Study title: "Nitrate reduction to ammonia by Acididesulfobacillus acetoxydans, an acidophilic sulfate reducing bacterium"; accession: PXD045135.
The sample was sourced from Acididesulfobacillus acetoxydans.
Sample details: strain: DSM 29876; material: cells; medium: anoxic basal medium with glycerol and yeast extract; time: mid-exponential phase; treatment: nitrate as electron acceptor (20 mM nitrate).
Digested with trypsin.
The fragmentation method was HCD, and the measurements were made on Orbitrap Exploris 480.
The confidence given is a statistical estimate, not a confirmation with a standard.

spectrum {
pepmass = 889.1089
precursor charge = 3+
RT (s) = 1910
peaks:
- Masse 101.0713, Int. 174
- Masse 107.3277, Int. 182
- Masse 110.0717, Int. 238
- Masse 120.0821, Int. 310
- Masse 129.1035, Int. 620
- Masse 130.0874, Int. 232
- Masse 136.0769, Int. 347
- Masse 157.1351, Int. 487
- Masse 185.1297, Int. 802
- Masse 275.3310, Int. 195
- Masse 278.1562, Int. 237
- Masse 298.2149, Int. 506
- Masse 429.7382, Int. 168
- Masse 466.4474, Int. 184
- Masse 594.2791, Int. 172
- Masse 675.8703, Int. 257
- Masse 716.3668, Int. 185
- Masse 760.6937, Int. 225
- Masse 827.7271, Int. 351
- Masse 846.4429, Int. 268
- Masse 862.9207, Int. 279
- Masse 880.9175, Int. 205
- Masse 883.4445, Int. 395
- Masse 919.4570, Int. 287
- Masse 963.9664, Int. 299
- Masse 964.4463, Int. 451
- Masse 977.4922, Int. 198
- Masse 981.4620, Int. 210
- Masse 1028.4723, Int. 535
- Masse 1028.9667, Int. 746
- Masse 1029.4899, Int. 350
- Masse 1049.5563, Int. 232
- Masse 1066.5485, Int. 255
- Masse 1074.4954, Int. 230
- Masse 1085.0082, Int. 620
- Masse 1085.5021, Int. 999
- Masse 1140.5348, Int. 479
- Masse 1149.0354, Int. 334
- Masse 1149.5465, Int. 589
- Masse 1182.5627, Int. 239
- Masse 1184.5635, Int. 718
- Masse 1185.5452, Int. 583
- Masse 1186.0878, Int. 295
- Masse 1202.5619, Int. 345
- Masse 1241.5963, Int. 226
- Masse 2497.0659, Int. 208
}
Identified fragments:
101.0713: imm Q
110.0717: imm H
120.0821: imm F
129.1035: y_1-H2O
130.0874: y_1-NH3
136.0769: imm Y
157.1351: a_2
185.1297: b_2
278.1562: y_2
298.2149: b_3
862.9207: y_15^2
883.4445: prec-NH3^3
919.4570: y_9
981.4620: b_18^2
1028.4723: y_18^2
1028.9667: y_18^2 iso1
1066.5485: y_10
1085.0082: y_19^2
1085.5021: y_19^2 iso1
1140.5348: y_20-NH3^2
1149.0354: y_20^2
1149.5465: y_20^2 iso1
1184.5635: y_21^2
1186.0878: b_22-NH3^2
Leading candidate: LALAQLEDSYRHSDFGGTPLSEMK
Certainty: highly likely, 90%
Competing matches: none in contention
PTMs: none
Error: +7.3 ppm
Matched intensity: 65%
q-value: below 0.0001
Organism: Acididesulfobacillus acetoxydans
Order not fixed by the main ion series: L1-A2, E7-S9, Y10-D14, G16-T18, P19-E22, M23-K24